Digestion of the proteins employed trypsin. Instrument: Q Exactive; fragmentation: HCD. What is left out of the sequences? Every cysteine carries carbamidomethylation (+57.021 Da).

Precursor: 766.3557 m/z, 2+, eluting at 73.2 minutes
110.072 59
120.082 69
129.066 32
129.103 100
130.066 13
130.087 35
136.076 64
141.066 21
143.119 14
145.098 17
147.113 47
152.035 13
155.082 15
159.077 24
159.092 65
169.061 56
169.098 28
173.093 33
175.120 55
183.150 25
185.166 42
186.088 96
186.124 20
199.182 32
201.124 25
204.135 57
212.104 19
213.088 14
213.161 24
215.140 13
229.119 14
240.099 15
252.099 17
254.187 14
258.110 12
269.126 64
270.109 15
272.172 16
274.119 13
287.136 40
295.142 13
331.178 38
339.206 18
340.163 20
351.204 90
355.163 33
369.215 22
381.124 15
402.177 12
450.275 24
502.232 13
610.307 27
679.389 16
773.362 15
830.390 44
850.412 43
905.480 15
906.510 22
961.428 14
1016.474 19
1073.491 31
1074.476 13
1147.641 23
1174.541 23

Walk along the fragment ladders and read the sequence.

The precursor has m/z 766.3557 and charge 2+, which gives a neutral mass of 1530.697 Da.

From a start of water plus a proton (19.018), the y ions read from the C-terminal end:
y1 147.113: +128.095 = K
y2 204.135: +57.022 = G
y3 351.204: +147.069 = F
y4 450.275: +99.071 = V
y5 610.307: +160.032 = C(+57.02)
y6 773.362: +163.055 = Y
y7 830.390: +57.028 = G
y8 1016.474: +186.084 = W
y9 1073.491: +57.017 = G
y10 1174.541: +101.050 = T
Intact peptide (MH+) less the final y ion: 357.16 = a stretch that the mass alone does not identify

b ladder from the N-terminus, baseline proton = 1.007:
b2 186.088: +185.081 = a gap that could be A + N, or G + Q
b3 287.136: +101.048 = T

From b 287.136, y 1174.541 and the neutral mass: 71.03 = A

From these steps alone: <gap 185.081>TATGWGYCVFGK.

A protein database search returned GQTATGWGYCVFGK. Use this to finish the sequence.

Gap 185.081 -> GQ (185.080)
Its calculated mass is 1530.693 Da, and the precursor gives 1530.697.

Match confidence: 0.99
What each peak is: 129.103 y1-H2O; 186.088 b2; 351.204 y3; 120.082 F immonium; 159.092 W immonium; 136.076 Y immonium; 269.126 b3-H2O; 204.135 y2; 169.061 b2-NH3; 147.113 y1; 830.390 y7; 287.136 b3; 130.087 y1-NH3; 173.093 int. TA; 1073.491 y9; 610.307 y5; 159.077 int. TG; 450.275 y4; 1174.541 y10; 141.066 int. TG-H2O; 186.124 y2-H2O; 340.163 b4-H2O; 1016.474 y8; 145.098 int. TA-CO; 270.109 b3-NH3; 155.082 int. TA-H2O; 381.124 int. GYC; 773.362 y6; 402.177 int. TGWG